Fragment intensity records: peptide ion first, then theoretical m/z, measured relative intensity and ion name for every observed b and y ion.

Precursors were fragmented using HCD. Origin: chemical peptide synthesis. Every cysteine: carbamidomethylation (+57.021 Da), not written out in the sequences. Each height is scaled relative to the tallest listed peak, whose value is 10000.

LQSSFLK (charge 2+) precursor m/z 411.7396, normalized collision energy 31
147.113 | 5088 (y1)
242.150 | 2284 (b2)
260.197 | 2013 (y2)
494.297 | 890 (y4)
581.329 | 10000 (y5)
709.388 | 4014 (y6)

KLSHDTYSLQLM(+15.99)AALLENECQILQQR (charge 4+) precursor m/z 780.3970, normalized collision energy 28
175.119 | 2114 (y1)
303.178 | 3311 (y2)
423.211 | 194 (b7^2+)
429.563 | 165 (b11^3+)
431.236 | 6675 (y3)
466.277 | 311 (b4)
466.727 | 524 (b8^2+)
473.250 | 1049 (y7^2+)
478.575 | 237 (b12^3+)
502.254 | 468 (b13^3+)
523.269 | 761 (b9^2+)
525.933 | 366 (b14^3+)
537.772 | 319 (y8^2+)
544.320 | 10000 (y4)
581.304 | 728 (b5)
587.299 | 3882 (b10^2+)
594.793 | 569 (y9^2+)
601.322 | 251 (b16^3+)
643.841 | 3594 (b11^2+)
644.336 | 3342 (b17^3+)
657.404 | 4792 (y5)
659.314 | 310 (y10^2+)
682.351 | 580 (b18^3+)
682.352 | 580 (b6)
715.856 | 502 (y11^2+)
717.358 | 2031 (b12^2+)
725.365 | 786 (b19^3+)
752.877 | 2361 (b13^2+)
772.398 | 1179 (y12^2+)
785.463 | 3997 (y6)
788.395 | 5254 (b14^2+)
844.937 | 3352 (b15^2+)
901.479 | 2056 (b16^2+)
932.447 | 878 (b8)
945.493 | 3191 (y7)
966.001 | 1482 (b17^2+)
1023.022 | 847 (b18^2+)
1045.531 | 1378 (b9)
1074.536 | 867 (y8)
1087.544 | 1074 (b19^2+)
1167.559 | 285 (b20^2+)
1173.590 | 1071 (b10)
1188.579 | 671 (y9)
1231.588 | 829 (b21^2+)
1286.674 | 563 (b11)
1317.622 | 490 (y10)

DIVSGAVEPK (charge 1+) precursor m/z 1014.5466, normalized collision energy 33
147.113 | 989 (y1)
229.118 | 3491 (b2)
244.166 | 9951 (y2)
328.187 | 2698 (b3)
373.208 | 1981 (y3)
415.219 | 899 (b4)
472.277 | 1763 (y4)
543.277 | 10000 (b6)
600.335 | 1554 (y6)
642.346 | 3225 (b7)
687.367 | 2388 (y7)
771.388 | 1530 (b8)
786.436 | 854 (y8)
899.520 | 499 (y9)

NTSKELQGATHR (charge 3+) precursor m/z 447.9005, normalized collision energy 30
156.593 | 155 (y2^2+)
175.119 | 1978 (y1)
207.116 | 699 (y3^2+)
216.098 | 1372 (b2)
242.635 | 490 (y4^2+)
271.146 | 1086 (y5^2+)
312.178 | 1249 (y2)
335.175 | 462 (y6^2+)
337.179 | 131 (b6^2+)
391.717 | 380 (y7^2+)
413.226 | 3699 (y3)
429.719 | 119 (b8^2+)
484.263 | 1431 (y4)
520.286 | 1394 (y9^2+)
541.284 | 10000 (y5)
560.267 | 906 (b5)
563.802 | 5708 (y10^2+)
584.291 | 1582 (b11^2+)
614.326 | 2585 (y11^2+)
669.343 | 2656 (y6)
673.352 | 635 (b6)
782.427 | 1810 (y7)
911.469 | 1688 (y8)